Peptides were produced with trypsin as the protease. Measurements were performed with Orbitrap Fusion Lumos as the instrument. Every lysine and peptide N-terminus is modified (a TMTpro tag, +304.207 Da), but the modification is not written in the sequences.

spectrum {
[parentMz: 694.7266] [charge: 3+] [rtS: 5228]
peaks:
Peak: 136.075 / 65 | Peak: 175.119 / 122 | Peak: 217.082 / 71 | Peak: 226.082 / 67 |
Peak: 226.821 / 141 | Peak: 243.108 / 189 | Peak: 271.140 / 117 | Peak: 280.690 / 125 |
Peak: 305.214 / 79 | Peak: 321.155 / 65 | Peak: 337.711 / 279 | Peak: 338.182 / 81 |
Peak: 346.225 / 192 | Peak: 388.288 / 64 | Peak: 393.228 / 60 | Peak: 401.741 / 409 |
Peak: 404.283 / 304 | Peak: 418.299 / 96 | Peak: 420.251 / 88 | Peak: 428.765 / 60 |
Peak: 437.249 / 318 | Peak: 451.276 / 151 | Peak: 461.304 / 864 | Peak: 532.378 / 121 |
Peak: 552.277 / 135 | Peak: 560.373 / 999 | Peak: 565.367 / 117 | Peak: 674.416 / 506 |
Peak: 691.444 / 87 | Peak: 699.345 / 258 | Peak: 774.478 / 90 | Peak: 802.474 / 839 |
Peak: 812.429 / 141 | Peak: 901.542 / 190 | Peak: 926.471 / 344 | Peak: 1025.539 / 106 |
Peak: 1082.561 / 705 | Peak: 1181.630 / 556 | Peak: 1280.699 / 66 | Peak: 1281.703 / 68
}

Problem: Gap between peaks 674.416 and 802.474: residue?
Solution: Observed difference: 128.058. Matching residue: glutamine (Q). Residue mass: 128.059.

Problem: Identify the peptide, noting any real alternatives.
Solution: VGVNQVVGVNLFDVYR
Confidence in the match: 99%

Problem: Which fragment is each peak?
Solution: 175.119 -> y_1; 338.182 -> y_2; 437.249 -> y_3; 552.277 -> y_4; 699.345 -> y_5; 812.429 -> y_6; 926.471 -> y_7; 1025.539 -> y_8; 1082.561 -> y_9; 1181.630 -> y_10; 1280.699 -> y_11; 404.283 -> b_1; 461.304 -> b_2; 560.373 -> b_3; 674.416 -> b_4; 802.474 -> b_5; 901.542 -> b_6; 321.155 -> y_2-17; 532.378 -> a_3; 774.478 -> a_5; 243.108 -> int. NQ; 271.140 -> int. GVN; 136.075 -> imm(Y); 305.214 -> whole tag; 1281.703 -> y_11+i

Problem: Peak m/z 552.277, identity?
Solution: The signal at m/z 552.277 is annotated y_4: the last 4 residues (DVYR), charge 1+.

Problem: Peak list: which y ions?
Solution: y1, y2, y3, y4, y5, y6, y7, y8, y9, y10 and y11.

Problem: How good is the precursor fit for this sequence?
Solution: The mass error is -0.7 ppm, as the calculated m/z is 694.7271.

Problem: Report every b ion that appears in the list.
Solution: b1, b2, b3, b4, b5 and b6.